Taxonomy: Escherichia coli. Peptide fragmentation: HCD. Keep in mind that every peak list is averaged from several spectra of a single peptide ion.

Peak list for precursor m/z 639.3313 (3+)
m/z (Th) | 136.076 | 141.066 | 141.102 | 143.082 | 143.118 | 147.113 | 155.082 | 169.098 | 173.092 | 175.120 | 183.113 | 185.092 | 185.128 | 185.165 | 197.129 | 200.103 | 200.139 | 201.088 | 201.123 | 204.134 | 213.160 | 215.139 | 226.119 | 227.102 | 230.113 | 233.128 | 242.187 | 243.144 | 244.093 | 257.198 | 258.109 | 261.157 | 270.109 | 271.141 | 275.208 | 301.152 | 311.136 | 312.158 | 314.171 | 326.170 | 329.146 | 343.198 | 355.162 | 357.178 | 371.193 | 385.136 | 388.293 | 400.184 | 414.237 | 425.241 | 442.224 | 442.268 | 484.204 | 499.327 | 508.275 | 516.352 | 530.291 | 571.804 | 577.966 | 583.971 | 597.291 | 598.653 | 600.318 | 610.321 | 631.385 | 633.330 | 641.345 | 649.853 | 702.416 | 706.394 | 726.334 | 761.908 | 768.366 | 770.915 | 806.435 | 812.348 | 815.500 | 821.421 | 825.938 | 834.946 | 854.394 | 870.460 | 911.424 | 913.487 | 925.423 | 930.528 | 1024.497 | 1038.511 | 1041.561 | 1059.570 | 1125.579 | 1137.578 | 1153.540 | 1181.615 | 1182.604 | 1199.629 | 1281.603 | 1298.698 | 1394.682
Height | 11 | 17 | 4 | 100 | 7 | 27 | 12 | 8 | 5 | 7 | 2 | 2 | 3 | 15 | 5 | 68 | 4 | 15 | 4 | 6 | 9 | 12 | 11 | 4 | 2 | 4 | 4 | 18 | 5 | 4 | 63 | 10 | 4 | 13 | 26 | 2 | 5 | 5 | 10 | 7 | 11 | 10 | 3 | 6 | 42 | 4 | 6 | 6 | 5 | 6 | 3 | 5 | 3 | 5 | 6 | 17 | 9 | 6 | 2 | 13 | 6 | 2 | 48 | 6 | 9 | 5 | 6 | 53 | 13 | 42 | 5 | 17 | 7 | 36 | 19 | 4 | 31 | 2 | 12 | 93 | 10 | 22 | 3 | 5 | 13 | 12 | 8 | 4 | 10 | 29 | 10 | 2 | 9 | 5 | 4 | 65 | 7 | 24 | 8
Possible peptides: {"AAGAELVGM(cam)EDLADQIKK": 0.98}
Formula: C81H138N22O29S
Monoisotopic mass: 1914.9721 Da
Backbone bonds with an ion: 13 of 17
Organism: Escherichia coli
Stretches of unproven order: L6-M9
Explained peaks: 143.082 = b2, 200.103 = b3, 258.109 = internal GAE, 371.193 = internal GAEL, 815.500 = y7, 1059.570 = y9, 147.113 = y1, 275.208 = y2, 243.144 = a4, 516.352 = y4, 271.141 = b4, 702.416 = y6, 930.528 = y8, 329.146 = internal AGAE, 314.171 = internal AEL, 1041.561 = y9-H2O, 343.198 = y6-NH3++, 631.385 = y5, 530.291 = y9++, 357.178 = internal DQI, 400.184 = b5, 388.293 = y3, 499.327 = y4-NH3, 633.330 = precursor-H2O+++, 257.198 = y2-H2O